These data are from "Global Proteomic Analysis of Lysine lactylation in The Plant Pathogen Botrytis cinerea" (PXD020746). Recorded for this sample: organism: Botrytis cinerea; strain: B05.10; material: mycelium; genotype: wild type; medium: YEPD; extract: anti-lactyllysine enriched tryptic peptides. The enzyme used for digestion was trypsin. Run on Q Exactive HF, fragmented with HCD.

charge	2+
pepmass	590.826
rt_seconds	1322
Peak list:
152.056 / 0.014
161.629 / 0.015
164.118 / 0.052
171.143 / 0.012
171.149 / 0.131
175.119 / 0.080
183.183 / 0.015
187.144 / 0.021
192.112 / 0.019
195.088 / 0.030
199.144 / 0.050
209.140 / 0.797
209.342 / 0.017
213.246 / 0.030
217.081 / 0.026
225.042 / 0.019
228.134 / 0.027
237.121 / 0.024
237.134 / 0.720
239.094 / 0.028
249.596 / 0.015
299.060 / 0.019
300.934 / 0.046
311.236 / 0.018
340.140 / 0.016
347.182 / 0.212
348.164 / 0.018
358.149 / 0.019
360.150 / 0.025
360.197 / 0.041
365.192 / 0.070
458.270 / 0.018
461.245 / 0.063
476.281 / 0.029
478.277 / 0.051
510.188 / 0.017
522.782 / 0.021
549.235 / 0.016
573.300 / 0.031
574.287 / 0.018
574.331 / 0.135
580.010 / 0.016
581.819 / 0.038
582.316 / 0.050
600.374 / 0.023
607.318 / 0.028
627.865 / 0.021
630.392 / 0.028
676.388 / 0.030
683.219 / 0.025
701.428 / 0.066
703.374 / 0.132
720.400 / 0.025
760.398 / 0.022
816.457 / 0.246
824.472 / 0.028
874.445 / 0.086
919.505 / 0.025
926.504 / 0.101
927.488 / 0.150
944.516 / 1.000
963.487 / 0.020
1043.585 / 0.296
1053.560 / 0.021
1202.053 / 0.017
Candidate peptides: {"HVQLELTGQR": "99%"}
Mods: none | Molecular formula: C50H85N17O16 | Theoretical neutral mass: 1179.6360 Da | Backbone bonds with an ion: 8 of 9 | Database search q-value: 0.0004 | Measured neutral mass: 1179.637 Da | Order taken from the database: G8-Q9
Interpreted peaks: 175.12 = y1 | 209.14 = a2 | 228.13 = internal-VQ | 237.13 = b2 | 347.18 = b3-H2O | 348.16 = b3-NH3 | 360.20 = y3 | 365.19 = b3 | 461.25 = y4 | 478.28 = b4 | 574.33 = y5 | 581.82 = parent-H2O^2 | 582.32 = parent-NH3^2 | 607.32 = b5 | 703.37 = y6 | 720.40 = b6 | 816.46 = y7 | 926.50 = y8-H2O | 927.49 = y8-NH3 | 944.52 = y8 | 1043.59 = y9